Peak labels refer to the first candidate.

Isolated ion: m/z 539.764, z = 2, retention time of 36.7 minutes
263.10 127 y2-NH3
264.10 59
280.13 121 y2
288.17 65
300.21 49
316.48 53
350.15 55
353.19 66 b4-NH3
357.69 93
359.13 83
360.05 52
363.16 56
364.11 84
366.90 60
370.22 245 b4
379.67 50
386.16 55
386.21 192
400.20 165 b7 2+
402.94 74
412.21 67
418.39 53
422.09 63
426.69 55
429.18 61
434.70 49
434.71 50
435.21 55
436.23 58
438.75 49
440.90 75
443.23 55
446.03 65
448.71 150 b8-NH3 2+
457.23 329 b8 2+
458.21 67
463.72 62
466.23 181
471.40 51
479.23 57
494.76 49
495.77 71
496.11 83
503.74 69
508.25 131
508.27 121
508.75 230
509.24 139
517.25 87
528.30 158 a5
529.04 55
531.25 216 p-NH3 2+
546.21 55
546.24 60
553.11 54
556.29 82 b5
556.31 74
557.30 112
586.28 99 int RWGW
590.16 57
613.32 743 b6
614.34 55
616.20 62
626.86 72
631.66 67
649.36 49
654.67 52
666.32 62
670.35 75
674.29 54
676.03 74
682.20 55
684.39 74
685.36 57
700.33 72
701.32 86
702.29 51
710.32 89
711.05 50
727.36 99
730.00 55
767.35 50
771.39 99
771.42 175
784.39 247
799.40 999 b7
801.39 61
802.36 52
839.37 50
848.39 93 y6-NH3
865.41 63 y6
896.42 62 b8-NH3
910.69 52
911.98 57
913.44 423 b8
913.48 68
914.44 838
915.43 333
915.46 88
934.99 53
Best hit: GGVRWGWNF
ID confidence: confident
Calculated monoisotopic mass: 1077.5144 Da
Matched intensity: 36%
Bonds covered: 6 of 8
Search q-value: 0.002
Stretches of unproven order: G1-V3

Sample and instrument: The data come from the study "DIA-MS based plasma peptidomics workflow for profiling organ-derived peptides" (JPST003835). Biological source: Mus musculus. The sample: material: plasma; extract: endogenous peptide extract. Measurement was carried out with no protease digestion. Spectra were acquired on timsTOF HT.